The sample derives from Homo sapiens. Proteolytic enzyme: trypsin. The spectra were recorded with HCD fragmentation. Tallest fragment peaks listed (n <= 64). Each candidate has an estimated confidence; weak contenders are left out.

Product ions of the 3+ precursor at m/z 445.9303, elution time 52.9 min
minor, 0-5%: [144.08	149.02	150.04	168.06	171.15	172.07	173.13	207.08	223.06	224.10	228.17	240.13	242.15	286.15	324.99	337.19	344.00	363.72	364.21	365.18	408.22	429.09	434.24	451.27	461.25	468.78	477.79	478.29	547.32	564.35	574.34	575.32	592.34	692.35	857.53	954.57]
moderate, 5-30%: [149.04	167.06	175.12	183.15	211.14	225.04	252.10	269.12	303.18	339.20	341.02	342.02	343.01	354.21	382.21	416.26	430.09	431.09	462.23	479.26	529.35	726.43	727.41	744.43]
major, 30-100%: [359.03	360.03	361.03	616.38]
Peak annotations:
* 175.12 = y1 +R
* 303.18 = y2 +Q
* 416.26 = y3 +L
* 529.35 = y4 +L
* 616.38 = y5 +S
* 744.43 = y6 +Q
* 857.53 = y7 +L
* 954.57 = y8 +P
* 477.79 = y8 2+
* 172.07 = b2 +NG
* 269.12 = b3 +P
* 382.21 = b4 +L
* 479.26 = b5 +P
* 592.34 = b6 +L
* 286.15 = y2-NH3
* 726.43 = y6-H2O
* 727.41 = y6-NH3
* 363.72 = y6-H2O 2+
* 364.21 = y6-NH3 2+
* 468.78 = y8-H2O 2+
* 252.10 = b3-NH3
* 365.18 = b4-NH3
* 461.25 = b5-H2O
* 462.23 = b5-NH3
* 574.34 = b6-H2O
* 575.32 = b6-NH3
* 144.08 = a2
* 354.21 = a4
* 451.27 = a5
* 564.35 = a6
* 339.20 = internal-PLQ
* 478.29 = y8 2+ M+1
Assignment: NGPLPLQSLLQR, probability 0.99
Modifications: none; Molecular formula: C59H102N18O17; Mass error: +1.5 ppm; Precursor neutral mass: 1334.769 Da; Residues whose order the peaks leave open: N1-G2